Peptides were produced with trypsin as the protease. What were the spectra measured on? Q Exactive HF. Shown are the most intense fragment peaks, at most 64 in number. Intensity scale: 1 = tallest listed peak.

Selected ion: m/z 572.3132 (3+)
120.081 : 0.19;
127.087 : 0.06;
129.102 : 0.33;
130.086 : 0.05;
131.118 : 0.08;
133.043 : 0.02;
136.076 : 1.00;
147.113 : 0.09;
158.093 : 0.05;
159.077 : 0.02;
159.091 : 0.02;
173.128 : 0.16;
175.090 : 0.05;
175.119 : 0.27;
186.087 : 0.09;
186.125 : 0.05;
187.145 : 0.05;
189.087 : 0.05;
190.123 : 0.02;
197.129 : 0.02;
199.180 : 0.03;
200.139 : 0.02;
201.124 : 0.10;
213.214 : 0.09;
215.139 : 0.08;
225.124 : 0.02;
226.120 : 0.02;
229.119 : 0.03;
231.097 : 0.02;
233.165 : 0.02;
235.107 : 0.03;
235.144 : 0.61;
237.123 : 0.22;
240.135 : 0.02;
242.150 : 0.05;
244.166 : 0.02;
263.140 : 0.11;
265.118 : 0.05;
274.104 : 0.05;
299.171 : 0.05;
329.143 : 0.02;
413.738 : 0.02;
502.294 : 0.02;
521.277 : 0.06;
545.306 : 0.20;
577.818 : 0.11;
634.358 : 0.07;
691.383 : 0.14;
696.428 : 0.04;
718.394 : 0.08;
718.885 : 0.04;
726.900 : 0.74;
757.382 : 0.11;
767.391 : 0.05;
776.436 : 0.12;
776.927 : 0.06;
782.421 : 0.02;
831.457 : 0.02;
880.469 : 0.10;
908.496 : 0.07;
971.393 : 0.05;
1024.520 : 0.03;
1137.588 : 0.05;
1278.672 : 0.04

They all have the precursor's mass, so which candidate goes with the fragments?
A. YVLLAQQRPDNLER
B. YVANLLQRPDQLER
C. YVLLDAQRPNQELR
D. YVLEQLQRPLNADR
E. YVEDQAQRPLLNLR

B. Compare the matched b and y ions: 4 for A, 10 for B, 5 for C, 4 for D and 4 for E.

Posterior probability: 99%
Peak annotations: {"immonium Y": 136.076, "y1-NH3": 158.093, "y1": 175.119, "AN internal": 186.087, "a2": 235.144, "LQ internal": 242.150, "b2": 263.140, "ANL internal": 299.171, "y8++": 521.277, "y4": 545.306, "y9++": 577.818, "y10++": 634.358, "y11++": 691.383, "y12-NH3++": 718.394, "y12++": 726.900, "y6": 757.382, "y13++": 776.436, "y8-NH3": 1024.520}